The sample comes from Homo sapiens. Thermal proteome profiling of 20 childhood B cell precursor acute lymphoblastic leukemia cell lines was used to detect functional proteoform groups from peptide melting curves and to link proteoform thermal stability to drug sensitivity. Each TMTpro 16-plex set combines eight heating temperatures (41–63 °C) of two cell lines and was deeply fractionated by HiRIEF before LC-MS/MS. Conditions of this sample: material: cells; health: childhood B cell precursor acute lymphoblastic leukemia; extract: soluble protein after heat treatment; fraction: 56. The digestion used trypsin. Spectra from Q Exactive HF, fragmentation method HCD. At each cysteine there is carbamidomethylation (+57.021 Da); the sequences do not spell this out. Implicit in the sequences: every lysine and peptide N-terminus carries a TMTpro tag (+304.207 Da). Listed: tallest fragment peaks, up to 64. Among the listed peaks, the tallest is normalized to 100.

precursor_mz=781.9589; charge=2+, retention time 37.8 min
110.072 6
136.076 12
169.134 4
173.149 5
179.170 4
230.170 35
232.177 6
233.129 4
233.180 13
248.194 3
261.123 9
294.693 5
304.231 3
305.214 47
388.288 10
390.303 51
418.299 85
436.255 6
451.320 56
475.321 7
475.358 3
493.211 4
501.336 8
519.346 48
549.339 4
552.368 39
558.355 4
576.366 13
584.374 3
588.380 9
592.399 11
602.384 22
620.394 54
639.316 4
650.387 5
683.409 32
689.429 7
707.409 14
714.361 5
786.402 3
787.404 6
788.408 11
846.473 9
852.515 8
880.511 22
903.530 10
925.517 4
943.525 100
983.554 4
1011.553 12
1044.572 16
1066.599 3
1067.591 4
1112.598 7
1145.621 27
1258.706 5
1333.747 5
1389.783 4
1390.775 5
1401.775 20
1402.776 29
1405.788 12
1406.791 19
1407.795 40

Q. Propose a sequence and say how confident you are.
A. ITTPYMTK (confidence 0.99)

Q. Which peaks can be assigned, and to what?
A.
mz,ion
451.320,y1
552.368,y2
683.409,y3
846.473,y4
943.525,y5
1044.572,y6
1145.621,y7
418.299,b1
519.346,b2
620.394,b3
880.511,b5
1011.553,b6
1112.598,b7
925.517,y5-H2O
501.336,b2-H2O
602.384,b3-H2O
390.303,a1
592.399,a3
852.515,a5
983.554,a6
233.129,internal PY-CO
261.123,internal PY
493.211,internal TPYM
136.076,immonium Y
305.214,cleaved tag

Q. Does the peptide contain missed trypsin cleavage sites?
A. No.

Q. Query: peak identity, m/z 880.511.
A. Peak at m/z 880.511, assigned b5: the first 5 residues (ITTPY), charge 1+.

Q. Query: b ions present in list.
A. b1, b2, b3, b5, b6 and b7.